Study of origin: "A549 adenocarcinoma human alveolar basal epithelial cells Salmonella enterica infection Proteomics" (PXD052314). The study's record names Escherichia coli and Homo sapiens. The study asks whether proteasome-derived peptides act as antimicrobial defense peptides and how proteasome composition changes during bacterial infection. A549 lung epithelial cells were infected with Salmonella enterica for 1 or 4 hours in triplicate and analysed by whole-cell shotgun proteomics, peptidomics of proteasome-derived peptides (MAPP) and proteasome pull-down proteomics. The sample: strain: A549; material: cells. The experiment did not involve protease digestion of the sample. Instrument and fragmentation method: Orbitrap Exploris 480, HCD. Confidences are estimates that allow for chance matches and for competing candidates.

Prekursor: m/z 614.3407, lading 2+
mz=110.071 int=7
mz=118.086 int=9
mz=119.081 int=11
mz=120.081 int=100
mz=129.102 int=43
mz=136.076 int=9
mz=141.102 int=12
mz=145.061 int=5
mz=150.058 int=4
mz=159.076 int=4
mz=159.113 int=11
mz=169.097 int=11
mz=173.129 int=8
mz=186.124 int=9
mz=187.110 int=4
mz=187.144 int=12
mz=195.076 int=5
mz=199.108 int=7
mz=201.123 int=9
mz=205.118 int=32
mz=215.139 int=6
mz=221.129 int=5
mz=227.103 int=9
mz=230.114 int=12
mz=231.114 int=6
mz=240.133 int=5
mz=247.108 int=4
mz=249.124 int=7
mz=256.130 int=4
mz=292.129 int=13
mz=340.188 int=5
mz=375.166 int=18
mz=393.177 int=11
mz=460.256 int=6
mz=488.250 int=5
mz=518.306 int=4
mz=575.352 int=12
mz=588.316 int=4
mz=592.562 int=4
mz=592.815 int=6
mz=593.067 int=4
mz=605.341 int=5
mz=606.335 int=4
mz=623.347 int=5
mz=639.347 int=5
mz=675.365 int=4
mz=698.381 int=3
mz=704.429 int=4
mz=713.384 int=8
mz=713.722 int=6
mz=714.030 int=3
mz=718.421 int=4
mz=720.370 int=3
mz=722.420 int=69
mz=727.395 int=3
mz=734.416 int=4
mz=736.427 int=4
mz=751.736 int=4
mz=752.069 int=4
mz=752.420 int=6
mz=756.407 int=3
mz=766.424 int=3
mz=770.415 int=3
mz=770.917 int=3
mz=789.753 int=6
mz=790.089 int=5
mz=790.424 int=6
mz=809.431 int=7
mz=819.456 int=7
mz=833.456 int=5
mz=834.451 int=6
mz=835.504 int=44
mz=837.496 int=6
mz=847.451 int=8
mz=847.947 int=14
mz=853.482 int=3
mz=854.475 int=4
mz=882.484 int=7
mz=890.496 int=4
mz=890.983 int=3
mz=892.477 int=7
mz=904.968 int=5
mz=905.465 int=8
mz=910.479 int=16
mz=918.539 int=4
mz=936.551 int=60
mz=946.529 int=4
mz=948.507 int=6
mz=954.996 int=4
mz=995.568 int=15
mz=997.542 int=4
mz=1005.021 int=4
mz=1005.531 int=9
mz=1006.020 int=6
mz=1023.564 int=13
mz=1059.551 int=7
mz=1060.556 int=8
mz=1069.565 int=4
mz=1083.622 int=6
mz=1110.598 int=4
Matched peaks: 118.086 = y1; 120.081 = F immonium; 145.061 = b2; 173.129 = int IS-CO; 187.110 = y2-H2O; 187.144 = int TI-CO; 201.123 = int IS; 205.118 = y2; 215.139 = int TI; 221.129 = int FT-CO; 231.114 = int FT-H2O; 249.124 = int FT; 292.129 = b3; 375.166 = b4-H2O; 393.177 = b4; 488.250 = b5-H2O; 518.306 = int TIFR; 575.352 = y5; 605.341 = precursor-H2O 2+; 722.420 = y6; 809.431 = b7; 835.504 = y7; 882.484 = a8; 892.477 = b8-H2O; 910.479 = b8; 918.539 = y8-H2O; 936.551 = y8; 995.568 = a9; 1023.564 = b9; 1083.622 = y9; 1110.598 = b10
Top hit: SGFTIFRTISV
Estimated confidence: 0.99
Mods: none
Theoretical neutral mass: 1226.6659 Da
Error: +0.8 ppm
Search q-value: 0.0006
From protein: Glutamate-rich WD repeat-containing protein 1 (GRWD1, Q9BQ67)
Location: 436-446
Taxon: Homo sapiens
Precursor neutral mass: 1226.667 Da
Stretches of unproven order: S1-G2